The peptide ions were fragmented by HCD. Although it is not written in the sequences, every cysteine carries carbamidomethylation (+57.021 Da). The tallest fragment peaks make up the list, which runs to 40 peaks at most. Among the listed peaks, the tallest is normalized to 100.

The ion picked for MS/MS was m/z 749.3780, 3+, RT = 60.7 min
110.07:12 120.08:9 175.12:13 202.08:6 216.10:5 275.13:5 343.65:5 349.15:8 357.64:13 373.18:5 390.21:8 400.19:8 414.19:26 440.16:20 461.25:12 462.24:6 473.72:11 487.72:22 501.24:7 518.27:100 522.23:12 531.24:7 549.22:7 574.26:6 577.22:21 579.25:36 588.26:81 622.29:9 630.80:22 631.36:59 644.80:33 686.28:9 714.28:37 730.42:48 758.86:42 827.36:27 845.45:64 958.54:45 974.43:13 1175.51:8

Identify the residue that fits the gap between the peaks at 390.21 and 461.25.
That is a gap of 71.04, so it matches alanine (A) (residue mass 71.04).

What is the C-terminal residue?
Arginine (R).

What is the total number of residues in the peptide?
Peptide length = 19 residues.

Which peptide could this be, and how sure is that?
(ac)-MEHHHLFSNILDVLGASQR
Estimated probability: 0.99

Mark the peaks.
518.27: y5
588.26: b9 2+
845.45: y8
730.42: y7
958.54: y9
758.86: b12 2+
714.28: b5
579.25: b9-H2O 2+
644.80: b10 2+
827.36: b6
414.19: b6 2+
487.72: b7 2+
577.22: b4
440.16: b3
175.12: y1
974.43: b7
357.64: b5 2+
461.25: y4
522.23: b8-H2O 2+
110.07: imm. H
686.28: a5
120.08: imm. F
390.21: y3
349.15: int FSN
1175.51: b9
501.24: y5-NH3
531.24: b8 2+
549.22: a4
202.08: int SN
373.18: y3-NH3
275.13: int HH
216.10: int SQ

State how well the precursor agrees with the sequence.
Taking 749.3760 as the calculated m/z, the error equals +2.6 ppm.

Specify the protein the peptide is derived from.
Rho guanine nucleotide exchange factor 16 (ARHGEF16, Q5VV41), residues 323 to 341.

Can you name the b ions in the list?
b3, b4, b5, b6, b7, b8, b9, b10 and b12.